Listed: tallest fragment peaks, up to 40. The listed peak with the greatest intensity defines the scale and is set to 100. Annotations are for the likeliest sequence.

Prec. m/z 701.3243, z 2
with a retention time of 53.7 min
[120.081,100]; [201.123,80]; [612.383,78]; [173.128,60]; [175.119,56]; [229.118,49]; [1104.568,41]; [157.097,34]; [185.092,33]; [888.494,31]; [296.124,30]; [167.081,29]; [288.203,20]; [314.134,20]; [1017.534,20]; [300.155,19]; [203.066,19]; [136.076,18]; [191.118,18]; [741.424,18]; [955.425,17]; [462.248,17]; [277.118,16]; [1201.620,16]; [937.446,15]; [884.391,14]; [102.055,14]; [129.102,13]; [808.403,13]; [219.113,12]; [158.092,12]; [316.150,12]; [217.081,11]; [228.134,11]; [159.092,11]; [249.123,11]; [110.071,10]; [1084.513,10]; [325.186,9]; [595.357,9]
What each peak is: 175.119 y1 | 462.248 y3 | 884.391 y7 | 955.425 y8 | 229.118 b2 | 300.155 b3 | 158.092 y1-NH3 | 201.123 a2 | 120.081 imm F | 136.076 imm Y | 159.092 imm W
Likeliest peptide: DIAFASYGDTWR, 99%
Modified residues: none | Chemical formula: C64H88N16O20 | Theoretical neutral mass: 1400.6361 Da | Share of listed intensity explained: 38% | Cleavages seen: 6 of 11 | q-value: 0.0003
Probable second peptide in the scan: SLPSEFEPINLR (2+, m/z 701.37): 288.203 y2 | 612.383 y5 | 741.424 y6 | 888.494 y7 | 1017.534 y8 | 1104.568 y9 | 1201.620 y10

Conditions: Enzyme: trypsin. The fragmentation method was HCD.